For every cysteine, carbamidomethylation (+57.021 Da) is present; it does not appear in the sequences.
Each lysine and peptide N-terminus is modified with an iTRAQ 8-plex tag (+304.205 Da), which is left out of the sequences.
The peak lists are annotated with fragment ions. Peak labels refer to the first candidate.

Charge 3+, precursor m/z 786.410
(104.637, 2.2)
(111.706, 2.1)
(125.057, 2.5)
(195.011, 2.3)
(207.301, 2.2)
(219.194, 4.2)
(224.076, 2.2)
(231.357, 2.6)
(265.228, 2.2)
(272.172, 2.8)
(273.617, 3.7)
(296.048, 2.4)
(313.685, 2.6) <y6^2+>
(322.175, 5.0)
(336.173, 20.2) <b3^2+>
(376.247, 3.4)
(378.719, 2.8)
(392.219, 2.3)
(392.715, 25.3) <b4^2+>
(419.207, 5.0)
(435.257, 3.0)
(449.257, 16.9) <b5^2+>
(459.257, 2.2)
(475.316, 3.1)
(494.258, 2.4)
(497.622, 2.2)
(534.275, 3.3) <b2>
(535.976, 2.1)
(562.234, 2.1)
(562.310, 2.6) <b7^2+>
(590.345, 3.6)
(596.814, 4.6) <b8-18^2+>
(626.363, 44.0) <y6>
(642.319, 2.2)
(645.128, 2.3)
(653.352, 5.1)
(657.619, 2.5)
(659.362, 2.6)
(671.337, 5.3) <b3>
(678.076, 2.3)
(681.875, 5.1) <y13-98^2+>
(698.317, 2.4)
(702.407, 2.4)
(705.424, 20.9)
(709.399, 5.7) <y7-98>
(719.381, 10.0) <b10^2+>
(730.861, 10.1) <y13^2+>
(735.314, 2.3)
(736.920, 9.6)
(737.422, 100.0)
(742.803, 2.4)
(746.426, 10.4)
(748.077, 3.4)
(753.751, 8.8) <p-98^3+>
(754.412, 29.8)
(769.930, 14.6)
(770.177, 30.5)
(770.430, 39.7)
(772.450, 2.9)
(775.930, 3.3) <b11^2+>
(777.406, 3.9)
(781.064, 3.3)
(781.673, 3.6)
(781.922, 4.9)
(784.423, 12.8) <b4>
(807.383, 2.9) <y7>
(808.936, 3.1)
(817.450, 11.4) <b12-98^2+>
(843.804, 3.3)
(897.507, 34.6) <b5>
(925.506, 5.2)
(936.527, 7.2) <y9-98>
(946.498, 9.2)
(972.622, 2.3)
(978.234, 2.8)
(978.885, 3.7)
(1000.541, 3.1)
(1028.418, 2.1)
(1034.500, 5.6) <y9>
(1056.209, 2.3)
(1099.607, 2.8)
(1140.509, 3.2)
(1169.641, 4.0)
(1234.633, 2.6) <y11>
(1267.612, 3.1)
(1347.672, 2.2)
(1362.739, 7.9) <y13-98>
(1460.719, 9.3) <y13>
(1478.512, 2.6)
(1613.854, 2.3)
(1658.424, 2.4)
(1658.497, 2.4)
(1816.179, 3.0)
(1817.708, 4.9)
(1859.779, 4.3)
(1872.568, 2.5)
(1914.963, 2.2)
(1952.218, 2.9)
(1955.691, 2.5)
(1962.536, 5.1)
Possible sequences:
#1 DNHLLPESINLT(ph)PPLSGR: 99%
Chemical formula: C93[13C]7H166N28[15N]O34P; Share of listed intensity explained: 36%; Precursor neutral mass: 2356.208 Da

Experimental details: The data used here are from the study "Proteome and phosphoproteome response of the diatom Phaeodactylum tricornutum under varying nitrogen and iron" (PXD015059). Organism(s): Phaeodactylum tricornutum. Spectra were acquired on LTQ Orbitrap Velos.